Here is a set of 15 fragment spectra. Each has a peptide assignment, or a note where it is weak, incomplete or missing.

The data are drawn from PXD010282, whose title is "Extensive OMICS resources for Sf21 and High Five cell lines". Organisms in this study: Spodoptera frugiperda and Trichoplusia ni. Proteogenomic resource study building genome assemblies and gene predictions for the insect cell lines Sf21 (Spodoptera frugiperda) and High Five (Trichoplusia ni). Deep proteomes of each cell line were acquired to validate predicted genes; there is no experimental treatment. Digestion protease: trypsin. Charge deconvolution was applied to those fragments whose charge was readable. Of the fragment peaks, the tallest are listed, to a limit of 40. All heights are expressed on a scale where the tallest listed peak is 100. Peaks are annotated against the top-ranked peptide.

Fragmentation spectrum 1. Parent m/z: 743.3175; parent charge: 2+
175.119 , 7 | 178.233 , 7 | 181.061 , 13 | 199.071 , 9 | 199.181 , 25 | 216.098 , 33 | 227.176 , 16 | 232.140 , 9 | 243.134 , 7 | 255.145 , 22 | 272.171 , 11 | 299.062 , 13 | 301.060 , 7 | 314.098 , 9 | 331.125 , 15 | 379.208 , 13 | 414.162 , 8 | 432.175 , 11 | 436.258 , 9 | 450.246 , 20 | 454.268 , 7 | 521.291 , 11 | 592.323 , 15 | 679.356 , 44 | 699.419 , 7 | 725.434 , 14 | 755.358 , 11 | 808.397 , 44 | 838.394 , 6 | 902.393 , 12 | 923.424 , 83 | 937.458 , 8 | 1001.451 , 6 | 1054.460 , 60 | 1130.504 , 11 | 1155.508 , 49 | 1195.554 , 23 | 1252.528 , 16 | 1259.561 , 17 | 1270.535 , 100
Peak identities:
y1 +R: 175.119
y2 +G: 232.140
y3 +F: 379.208
y4 +A: 450.246
y6 +AA: 592.323
y7 +S: 679.356
y8 +E: 808.397
y9 +D: 923.424
y10 +M: 1054.460
y11 +T: 1155.508
y12 +D: 1270.535
b2 +SQ: 216.098
b3 +D: 331.125
b4 +T: 432.175
y12-H2O: 1252.528
b2-NH3: 199.071
b3-NH3: 314.098
b4-H2O: 414.162
Sequences that fit: {"SQDTMDESAAAFGR": 0.99}

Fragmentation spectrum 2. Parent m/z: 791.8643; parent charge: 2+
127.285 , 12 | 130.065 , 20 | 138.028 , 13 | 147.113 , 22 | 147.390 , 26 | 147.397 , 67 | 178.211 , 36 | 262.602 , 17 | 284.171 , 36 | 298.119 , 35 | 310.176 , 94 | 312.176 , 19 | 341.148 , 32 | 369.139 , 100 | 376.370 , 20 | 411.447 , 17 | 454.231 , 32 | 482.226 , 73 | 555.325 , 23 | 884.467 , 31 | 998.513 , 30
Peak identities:
y1 +K: 147.113
y2 +H: 284.171
y5 +ASL: 555.325
y8 +SNQ: 884.467
y9 +N: 998.513
b2 +[-17.0265]-QW: 298.119
Sequences that fit: {"[-17.0265]-QWEGTNSNQASLHK": 0.90}

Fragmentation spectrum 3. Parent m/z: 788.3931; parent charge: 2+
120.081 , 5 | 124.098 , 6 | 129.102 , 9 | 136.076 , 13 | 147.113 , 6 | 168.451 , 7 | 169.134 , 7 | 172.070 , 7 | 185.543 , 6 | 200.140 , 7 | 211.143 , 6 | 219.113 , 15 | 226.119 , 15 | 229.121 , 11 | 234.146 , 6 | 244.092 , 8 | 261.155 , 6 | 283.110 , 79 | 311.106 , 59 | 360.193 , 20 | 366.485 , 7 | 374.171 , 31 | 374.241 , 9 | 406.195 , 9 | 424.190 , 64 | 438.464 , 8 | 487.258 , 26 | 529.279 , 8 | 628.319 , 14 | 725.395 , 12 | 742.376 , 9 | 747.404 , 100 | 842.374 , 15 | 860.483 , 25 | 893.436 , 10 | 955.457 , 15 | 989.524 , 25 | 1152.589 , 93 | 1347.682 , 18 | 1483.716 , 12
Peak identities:
y1 +K: 147.113
y2 +N: 261.155
y3 +I: 374.241
y6 +PFE: 747.404
y7 +L: 860.483
y8 +E: 989.524
y9 +Y: 1152.589
b2 +M[+15.9949]Y: 311.106
b3 +I: 424.190
y1-H2O: 129.102
b3-CH4SO: 360.193
a2: 283.110
int. LP: 211.143
int. PFE: 374.171
int. IYE: 406.195
int. ELPF: 487.258
Imm-F: 120.081
Imm-Y: 136.076
Sequences that fit: {"M[+15.9949]YIYELPFEINK": 0.99}

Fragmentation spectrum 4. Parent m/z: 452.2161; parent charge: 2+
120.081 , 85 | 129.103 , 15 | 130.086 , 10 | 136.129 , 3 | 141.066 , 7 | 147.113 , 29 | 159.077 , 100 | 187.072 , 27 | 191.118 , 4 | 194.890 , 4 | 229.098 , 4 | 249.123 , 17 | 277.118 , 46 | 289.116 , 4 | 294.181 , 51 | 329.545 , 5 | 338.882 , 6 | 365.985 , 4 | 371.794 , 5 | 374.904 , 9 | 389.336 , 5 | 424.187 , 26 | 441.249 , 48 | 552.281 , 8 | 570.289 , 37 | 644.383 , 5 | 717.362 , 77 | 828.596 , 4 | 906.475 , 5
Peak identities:
y1 +K: 147.113
y2 +F: 294.181
y3 +F: 441.249
y4 +E: 570.289
y5 +F: 717.362
b2 +DA: 187.072
y1-H2O: 129.103
y1-NH3: 130.086
y4-H2O: 552.281
a2: 159.077
int. FE-CO: 249.123
int. FE: 277.118
int. FEF: 424.187
Imm-F: 120.081
Sequences that fit: {"DAFEFFK": 0.98}

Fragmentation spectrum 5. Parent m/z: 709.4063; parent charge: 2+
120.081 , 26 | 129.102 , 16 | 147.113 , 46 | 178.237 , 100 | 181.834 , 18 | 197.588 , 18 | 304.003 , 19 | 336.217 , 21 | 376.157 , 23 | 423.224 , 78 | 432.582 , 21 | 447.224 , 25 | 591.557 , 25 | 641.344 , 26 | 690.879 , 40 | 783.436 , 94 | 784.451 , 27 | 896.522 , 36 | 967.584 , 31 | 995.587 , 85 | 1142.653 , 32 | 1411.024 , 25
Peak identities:
y1 +K: 147.113
y3 +FE: 423.224
b7: 783.436
b8 +L: 896.522
b9 +V: 995.587
b10 +F: 1142.653
y1-H2O: 129.102
Imm-F: 120.081
Sequences that fit: {"RLEGVIDLVFEK": 0.90}

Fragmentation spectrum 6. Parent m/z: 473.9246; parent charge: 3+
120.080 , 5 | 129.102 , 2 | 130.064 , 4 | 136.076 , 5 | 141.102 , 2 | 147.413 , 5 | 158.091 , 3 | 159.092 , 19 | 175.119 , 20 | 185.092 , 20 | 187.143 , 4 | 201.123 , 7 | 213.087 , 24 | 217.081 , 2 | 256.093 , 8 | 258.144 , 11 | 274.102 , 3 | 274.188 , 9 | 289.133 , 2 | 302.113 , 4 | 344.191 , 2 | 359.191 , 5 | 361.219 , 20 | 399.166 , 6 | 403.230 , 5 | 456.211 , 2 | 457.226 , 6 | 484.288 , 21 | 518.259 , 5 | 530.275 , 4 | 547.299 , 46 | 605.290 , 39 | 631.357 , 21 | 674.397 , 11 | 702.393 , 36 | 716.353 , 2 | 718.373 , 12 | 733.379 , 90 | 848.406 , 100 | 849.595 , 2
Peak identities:
y1 +R: 175.119
y2 +V: 274.188
y3 +E: 403.230
y4 +D: 518.259
y5 +S: 605.290
y6 +I: 718.373
b4: 484.288
b5 +F: 631.357
b6 +A: 702.393
y1-NH3: 158.091
b2-NH3^2: 120.080
a6: 674.397
Sequences that fit: {"RVLDFAISDEVR": 0.99}

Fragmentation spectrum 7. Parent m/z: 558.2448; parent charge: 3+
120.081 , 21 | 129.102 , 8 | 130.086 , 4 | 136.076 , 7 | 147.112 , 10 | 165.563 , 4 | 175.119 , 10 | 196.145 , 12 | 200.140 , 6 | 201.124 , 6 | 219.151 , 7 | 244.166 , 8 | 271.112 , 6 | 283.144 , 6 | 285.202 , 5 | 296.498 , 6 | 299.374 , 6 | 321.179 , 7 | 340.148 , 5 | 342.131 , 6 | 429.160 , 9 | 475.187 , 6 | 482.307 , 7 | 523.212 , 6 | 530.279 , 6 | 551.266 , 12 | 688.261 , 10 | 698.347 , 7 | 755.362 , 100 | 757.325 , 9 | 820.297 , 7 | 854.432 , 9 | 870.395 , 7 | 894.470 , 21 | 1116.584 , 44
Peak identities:
y1 +K: 147.112
y3 +SS: 321.179
y5 +TE: 551.266
y6 +F: 698.347
y7 +G: 755.362
y8 +V: 854.432
b6: 688.261
y1-H2O: 129.102
y1-NH3: 130.086
int. PED: 342.131
int. EDMV: 475.187
Imm-F: 120.081
Sequences that fit: {"VC[+57.0215]SPEDMVGFTESSK": 0.99}

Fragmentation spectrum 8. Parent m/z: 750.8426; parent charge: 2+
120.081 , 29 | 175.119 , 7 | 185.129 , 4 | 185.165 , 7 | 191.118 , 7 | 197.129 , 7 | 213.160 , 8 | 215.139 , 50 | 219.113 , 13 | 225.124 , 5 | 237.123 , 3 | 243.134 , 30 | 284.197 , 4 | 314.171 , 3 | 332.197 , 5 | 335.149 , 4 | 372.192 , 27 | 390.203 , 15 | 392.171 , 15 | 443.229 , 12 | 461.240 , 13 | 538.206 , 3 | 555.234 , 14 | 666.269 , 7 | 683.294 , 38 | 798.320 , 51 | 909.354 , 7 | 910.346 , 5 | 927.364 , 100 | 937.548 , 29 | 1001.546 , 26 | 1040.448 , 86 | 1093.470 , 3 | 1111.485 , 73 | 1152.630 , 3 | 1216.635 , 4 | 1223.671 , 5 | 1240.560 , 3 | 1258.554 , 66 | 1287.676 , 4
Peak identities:
y1 +R: 175.119
y2 +C[+57.0215]: 335.149
y3 +G: 392.171
y4 +Y: 555.234
y5 +Q: 683.294
y6 +D: 798.320
y7 +E: 927.364
y8 +L: 1040.448
y9 +A: 1111.485
y10 +F: 1258.554
b2 +EI: 243.134
b3 +F: 390.203
b4 +A: 461.240
y4-NH3: 538.206
y5-NH3: 666.269
y7-H2O: 909.354
y7-NH3: 910.346
y9-H2O: 1093.470
b2-H2O: 225.124
b3-H2O: 372.192
b4-H2O: 443.229
a2: 215.139
int. AL: 185.129
int. FA-CO: 191.118
int. FA: 219.113
int. ALE: 314.171
int. IFA: 332.197
Imm-F: 120.081
Sequences that fit: {"EIFALEDQYGC[+57.0215]R": 0.99}

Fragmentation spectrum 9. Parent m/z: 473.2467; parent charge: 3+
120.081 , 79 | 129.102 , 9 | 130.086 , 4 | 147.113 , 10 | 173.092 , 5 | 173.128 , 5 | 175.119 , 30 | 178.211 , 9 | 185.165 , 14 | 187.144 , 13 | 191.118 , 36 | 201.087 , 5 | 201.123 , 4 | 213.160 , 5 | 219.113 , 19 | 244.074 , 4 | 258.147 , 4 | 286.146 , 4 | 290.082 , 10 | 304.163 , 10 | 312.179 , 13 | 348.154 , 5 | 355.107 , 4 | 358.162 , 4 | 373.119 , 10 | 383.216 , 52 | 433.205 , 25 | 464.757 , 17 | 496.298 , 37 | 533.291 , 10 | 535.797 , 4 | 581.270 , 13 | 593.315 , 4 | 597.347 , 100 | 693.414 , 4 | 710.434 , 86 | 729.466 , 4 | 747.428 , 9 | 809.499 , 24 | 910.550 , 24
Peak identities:
y1 +R: 175.119
y2 +H: 312.179
y3 +A: 383.216
y4 +I: 496.298
y5 +T: 597.347
y6 +L: 710.434
y7 +V: 809.499
y8 +T: 910.550
y9^2 +C[+57.0215]: 535.797
b2 +FA: 219.113
b3 +E: 348.154
y6-NH3: 693.414
a2: 191.118
int. AE-CO: 173.092
int. TV-CO: 173.128
int. VL-CO: 185.165
int. AE: 201.087
int. TV: 201.123
int. VL: 213.160
int. EC[+57.0215]: 290.082
Imm-F: 120.081
Sequences that fit: {"FAEC[+57.0215]TVLTIAHR": 0.99}

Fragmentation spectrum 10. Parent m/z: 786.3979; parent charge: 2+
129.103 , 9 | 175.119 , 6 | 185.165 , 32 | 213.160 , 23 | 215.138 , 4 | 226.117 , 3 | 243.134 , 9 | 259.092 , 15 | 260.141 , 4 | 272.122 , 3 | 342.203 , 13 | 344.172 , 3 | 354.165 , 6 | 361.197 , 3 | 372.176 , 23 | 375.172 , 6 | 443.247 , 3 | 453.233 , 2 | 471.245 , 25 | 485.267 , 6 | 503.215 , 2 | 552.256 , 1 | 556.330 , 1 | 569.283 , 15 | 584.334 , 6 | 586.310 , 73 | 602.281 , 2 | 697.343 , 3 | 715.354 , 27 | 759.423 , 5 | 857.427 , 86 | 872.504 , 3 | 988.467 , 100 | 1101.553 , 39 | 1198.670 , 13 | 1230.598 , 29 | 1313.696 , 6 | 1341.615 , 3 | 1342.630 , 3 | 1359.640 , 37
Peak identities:
y1 +R: 175.119
y2 +W: 361.197
y4 +PQ: 586.310
y5 +E: 715.354
y8 +MAA: 988.467
y9 +L: 1101.553
y10 +E: 1230.598
y11 +E: 1359.640
b2 +VI: 213.160
b3 +E: 342.203
b4 +E: 471.245
b5 +L: 584.334
y2-NH3: 344.172
y4-NH3: 569.283
y5-H2O: 697.343
b4-H2O: 453.233
a2: 185.165
a4: 443.247
int. IE-CO: 215.138
int. PQ: 226.117
int. IE: 243.134
int. EE: 259.092
int. AAE: 272.122
int. IEE-H2O: 354.165
int. IEE: 372.176
int. EELM: 503.215
Sequences that fit: {"VIEELMAAEPQWR": 0.99}

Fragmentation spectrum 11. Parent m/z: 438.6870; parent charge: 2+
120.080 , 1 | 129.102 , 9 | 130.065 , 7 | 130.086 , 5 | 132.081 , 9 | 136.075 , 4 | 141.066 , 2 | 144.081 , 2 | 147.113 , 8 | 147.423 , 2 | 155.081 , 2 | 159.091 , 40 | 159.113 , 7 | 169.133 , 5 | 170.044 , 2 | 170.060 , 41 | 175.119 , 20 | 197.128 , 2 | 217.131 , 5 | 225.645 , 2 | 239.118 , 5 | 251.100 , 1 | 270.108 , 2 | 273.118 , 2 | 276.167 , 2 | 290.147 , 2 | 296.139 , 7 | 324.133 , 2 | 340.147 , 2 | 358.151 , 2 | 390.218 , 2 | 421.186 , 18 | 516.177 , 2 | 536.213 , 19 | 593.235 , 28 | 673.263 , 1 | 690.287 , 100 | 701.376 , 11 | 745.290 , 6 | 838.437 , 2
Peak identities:
y1 +R: 175.119
y2 +D: 290.147
y3 +M: 421.186
y4 +D: 536.213
y5 +G: 593.235
y6 +P: 690.287
y2-NH3: 273.118
y6-NH3: 673.263
int. PG: 155.081
int. PGD: 270.108
int. PGDMD: 516.177
Imm-W: 159.091
Sequences that fit: {"WPGDMDR": 0.99}

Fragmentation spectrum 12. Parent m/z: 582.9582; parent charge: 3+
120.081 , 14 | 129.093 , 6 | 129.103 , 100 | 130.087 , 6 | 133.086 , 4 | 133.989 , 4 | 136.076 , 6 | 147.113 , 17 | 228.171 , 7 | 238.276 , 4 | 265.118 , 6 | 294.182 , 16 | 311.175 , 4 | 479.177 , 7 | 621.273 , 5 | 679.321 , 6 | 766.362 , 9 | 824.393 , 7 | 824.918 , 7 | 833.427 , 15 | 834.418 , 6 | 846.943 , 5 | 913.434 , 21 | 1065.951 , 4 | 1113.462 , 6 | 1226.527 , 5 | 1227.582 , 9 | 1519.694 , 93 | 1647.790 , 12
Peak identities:
y1 +K: 147.113
y2 +F: 294.182
y6: 766.362
y7 +F: 913.434
y10 +GEK: 1227.582
y12 +YE: 1519.694
y13 +K: 1647.790
y13^2: 824.393
b2 +VK: 228.171
y1-H2O: 129.103
y1-NH3: 130.087
int. YEGE: 479.177
Imm-F: 120.081
Imm-Y: 136.076
Sequences that fit: {"VKYEGEKFDEDLFK": 0.99}

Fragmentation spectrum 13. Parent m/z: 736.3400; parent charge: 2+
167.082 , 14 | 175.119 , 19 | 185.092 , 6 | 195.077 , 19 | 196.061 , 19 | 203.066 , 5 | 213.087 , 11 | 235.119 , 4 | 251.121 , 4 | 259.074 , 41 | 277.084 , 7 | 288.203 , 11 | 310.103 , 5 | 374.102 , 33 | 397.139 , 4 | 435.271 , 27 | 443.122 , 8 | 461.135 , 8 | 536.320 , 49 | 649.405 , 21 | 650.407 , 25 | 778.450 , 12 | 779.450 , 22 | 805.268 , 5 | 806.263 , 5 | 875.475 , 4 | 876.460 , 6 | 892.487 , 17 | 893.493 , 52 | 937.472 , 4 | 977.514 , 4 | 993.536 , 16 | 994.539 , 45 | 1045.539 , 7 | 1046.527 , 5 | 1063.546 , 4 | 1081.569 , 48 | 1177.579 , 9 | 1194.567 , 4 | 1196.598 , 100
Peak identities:
y1 +R: 175.119
y2 +L: 288.203
y3 +F: 435.271
y4 +T: 536.320
y5 +L: 649.405
y6 +E: 778.450
y7 +N: 892.487
y8 +T: 993.536
b2 +EM[+15.9949]: 277.084
y9-NH3: 1063.546
y10-H2O: 1177.579
b2-CH4SO: 213.087
b2-H2O: 259.074
b3-H2O: 374.102
b4-H2O: 461.135
b7-H2O: 805.268
int. DS: 203.066
Sequences that fit: {"EM[+15.9949]DSTNELTFLR": 0.99}

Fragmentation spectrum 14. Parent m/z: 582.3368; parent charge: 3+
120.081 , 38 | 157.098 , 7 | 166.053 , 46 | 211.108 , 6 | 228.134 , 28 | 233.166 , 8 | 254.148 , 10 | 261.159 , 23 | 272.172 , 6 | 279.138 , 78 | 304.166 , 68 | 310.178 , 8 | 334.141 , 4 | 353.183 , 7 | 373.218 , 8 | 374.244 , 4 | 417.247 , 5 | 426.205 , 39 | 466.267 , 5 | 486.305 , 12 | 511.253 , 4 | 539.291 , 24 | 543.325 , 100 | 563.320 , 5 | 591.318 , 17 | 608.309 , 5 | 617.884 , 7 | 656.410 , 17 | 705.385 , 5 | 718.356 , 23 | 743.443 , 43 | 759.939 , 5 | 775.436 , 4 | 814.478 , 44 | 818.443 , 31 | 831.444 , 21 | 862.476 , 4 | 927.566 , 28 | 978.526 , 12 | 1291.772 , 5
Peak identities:
y2 +PR: 272.172
y3 +T: 373.218
y4 +L: 486.305
y5 +G: 543.325
y6 +L: 656.410
y7 +S: 743.443
y8 +A: 814.478
y9 +L: 927.566
y12^2 +PPI: 617.884
y13 +G: 1291.772
b2 +VQ: 228.134
b5 +PEG: 511.253
b6 +P: 608.309
b8 +PI: 818.443
b2-NH3: 211.108
int. PEGPPI: 591.318
Sequences that fit: {"VQPEGPPILASLGLTPR": 0.99}

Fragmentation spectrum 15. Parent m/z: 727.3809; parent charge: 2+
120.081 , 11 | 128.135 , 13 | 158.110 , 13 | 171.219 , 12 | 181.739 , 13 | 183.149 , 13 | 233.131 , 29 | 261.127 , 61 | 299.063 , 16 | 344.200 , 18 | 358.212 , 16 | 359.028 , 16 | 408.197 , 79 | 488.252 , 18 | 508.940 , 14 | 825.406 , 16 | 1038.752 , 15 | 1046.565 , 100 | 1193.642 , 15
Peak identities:
y8: 1046.565
y9 +F: 1193.642
b2 +M[+15.9949]L: 261.127
b3 +F: 408.197
b3-CH4SO: 344.200
a2: 233.131
int. LFP: 358.212
Imm-F: 120.081
Sequences that fit: {"M[+15.9949]LFPIFWVEQK": 0.60}